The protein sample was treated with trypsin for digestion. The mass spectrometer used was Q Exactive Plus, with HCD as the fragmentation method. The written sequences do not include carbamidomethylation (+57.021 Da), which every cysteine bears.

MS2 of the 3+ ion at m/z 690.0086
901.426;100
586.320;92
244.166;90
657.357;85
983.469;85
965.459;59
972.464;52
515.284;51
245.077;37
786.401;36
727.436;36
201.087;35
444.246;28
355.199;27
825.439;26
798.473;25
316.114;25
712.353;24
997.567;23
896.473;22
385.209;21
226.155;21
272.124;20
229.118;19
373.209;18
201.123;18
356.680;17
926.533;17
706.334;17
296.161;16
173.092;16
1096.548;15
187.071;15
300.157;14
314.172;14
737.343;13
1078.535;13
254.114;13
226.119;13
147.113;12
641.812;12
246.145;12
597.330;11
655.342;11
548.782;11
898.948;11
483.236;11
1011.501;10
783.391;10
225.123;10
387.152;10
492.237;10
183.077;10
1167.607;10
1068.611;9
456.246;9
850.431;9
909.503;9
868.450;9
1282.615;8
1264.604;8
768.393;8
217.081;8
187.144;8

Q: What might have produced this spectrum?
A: EAAPKEELDLADEAAAAEPK (confidence 0.99)

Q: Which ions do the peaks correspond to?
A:
y1: 147.113
a2: 173.092
b2-H2O: 183.077
AD internal: 187.071
b2: 201.087
LD-CO internal: 201.123
DE-CO internal: 217.081
y2-H2O: 226.155
LD internal: 229.118
y2: 244.166
DE internal: 245.077
b3-H2O: 254.114
b3: 272.124
DLA internal: 300.157
ADE internal: 316.114
y3-H2O: 355.199
y3: 373.209
ADEA internal: 387.152
y4: 444.246
b9-H2O²⁺: 483.236
b9²⁺: 492.237
y5: 515.284
b10²⁺: 548.782
y6: 586.320
PKEEL internal: 597.330
b12²⁺: 641.812
y7: 657.357
b13²⁺: 706.334
PKEELD internal: 712.353
b7-H2O: 737.343
y8-H2O: 768.393
y8: 786.401
y16²⁺: 850.431
b8: 868.450
y17²⁺: 898.948
y9: 901.426
b9-H2O: 965.459
y10: 972.464
b9: 983.469
b10-H2O: 1078.535
b10: 1096.548
b12-H2O: 1264.604
b12: 1282.615

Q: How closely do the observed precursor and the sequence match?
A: The expected m/z is 690.0075, making the error +1.5 ppm.

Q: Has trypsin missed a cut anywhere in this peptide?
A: 1 in total, after K5.